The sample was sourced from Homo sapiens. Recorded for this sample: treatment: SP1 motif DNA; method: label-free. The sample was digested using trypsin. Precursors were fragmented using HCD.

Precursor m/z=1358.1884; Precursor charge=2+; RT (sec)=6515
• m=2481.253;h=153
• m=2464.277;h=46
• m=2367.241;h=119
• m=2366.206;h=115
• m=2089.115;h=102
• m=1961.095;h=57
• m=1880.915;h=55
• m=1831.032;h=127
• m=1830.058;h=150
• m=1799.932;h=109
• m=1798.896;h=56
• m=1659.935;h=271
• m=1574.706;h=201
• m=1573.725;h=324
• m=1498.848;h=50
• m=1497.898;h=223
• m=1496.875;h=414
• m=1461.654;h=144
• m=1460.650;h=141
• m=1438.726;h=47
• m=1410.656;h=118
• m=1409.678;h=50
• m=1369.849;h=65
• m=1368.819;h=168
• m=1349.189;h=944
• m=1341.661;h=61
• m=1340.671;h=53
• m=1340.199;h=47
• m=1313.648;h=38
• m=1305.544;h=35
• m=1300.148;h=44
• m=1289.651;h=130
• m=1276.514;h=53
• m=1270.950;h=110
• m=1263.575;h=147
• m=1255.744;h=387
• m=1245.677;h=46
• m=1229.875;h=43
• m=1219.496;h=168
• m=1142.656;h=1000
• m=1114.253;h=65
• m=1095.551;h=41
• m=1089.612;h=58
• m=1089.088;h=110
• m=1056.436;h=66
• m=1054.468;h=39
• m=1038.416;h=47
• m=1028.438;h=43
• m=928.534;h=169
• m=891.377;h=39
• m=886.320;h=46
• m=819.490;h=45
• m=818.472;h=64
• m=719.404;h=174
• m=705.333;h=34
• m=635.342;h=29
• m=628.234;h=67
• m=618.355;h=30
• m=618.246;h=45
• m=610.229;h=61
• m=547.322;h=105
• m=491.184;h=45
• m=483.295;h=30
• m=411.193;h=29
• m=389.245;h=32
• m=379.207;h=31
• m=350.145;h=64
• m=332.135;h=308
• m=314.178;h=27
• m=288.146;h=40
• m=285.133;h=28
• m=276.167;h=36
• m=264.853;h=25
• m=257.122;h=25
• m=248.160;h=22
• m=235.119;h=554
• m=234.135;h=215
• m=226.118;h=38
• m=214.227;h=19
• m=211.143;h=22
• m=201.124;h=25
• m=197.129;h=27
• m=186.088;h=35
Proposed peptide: HPDYDEEGLYGAILPQVVTAGTITR (prob. 99%)
Mass error: +2.6 ppm; Matched intensity: 66%; Source protein: DNA polymerase subunit gamma-1 (POLG, P54098); Location: 828-852; Taxon: Homo sapiens; Measured neutral mass: 2714.362 Da
Assignments:
y11 1142.656
precursor-H2O²⁺ 1349.189
b2 235.119
y15 1496.875
y12 1255.744
b14 1573.725
b3-H2O 332.135
y16 1659.935
y7 719.404
b10 1219.496
y13 1368.819
y23 2481.253
y18 1830.058
b13 isotope 1461.654
b13 1460.650
y24²⁺ 1289.651
y22 2366.206
y5 547.322
b5 628.234
b9 1056.436
b3 350.145
y8 818.472
b5-H2O 610.229
b11 1276.514
b9-H2O 1038.416
b7 886.320
a9 1028.438
int(PQ) 226.118
y2 276.167
y3 389.245
y6 618.355
int(VT) 201.124
int(LP) 211.143